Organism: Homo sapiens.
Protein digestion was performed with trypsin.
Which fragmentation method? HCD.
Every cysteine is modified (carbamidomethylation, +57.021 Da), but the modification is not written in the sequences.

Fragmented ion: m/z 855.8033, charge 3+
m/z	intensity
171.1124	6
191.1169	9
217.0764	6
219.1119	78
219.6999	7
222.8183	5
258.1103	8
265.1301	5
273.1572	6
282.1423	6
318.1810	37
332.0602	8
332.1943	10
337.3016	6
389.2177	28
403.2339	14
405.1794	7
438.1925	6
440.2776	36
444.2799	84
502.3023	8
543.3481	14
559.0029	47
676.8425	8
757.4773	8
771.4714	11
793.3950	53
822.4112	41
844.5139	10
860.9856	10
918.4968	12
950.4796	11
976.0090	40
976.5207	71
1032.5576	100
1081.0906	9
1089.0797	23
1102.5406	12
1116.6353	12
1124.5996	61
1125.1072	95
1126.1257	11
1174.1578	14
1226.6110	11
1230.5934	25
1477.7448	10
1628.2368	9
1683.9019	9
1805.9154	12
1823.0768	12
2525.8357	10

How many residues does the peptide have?
Peptide length = 24 residues.

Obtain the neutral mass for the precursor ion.
2564.388 Da = 3 × (m/z − 1.00728).

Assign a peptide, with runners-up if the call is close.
{"FAVALLDDSVRVYNASSTIVPSLK": "high, 99%"}

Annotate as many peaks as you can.
- int(AV), 171.1124
- a(2), 191.1169
- b(2), 219.1119
- b(3), 318.1810
- b(4), 389.2177
- y(4), 444.2799
- b(5), 502.3023
- y(5), 543.3481
- y(7), 757.4773
- y(8), 844.5139
- y(16) 2+, 860.9856
- y(17) 2+, 918.4968
- y(18) 2+, 976.0090
- y(19) 2+, 1032.5576
- y(20) 2+, 1089.0797
- y(11), 1116.6353
- y(21) 2+, 1124.5996
- y(21) 2+ isotope, 1125.1072
- y(22) 2+, 1174.1578

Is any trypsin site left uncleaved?
Missed cleavage count: 1; located after R11.

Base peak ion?
Peak m/z 1032.5576 -> y(19) 2+: the last 19 residues (LDDSVRVYNASSTIVPSLK), charge 2+.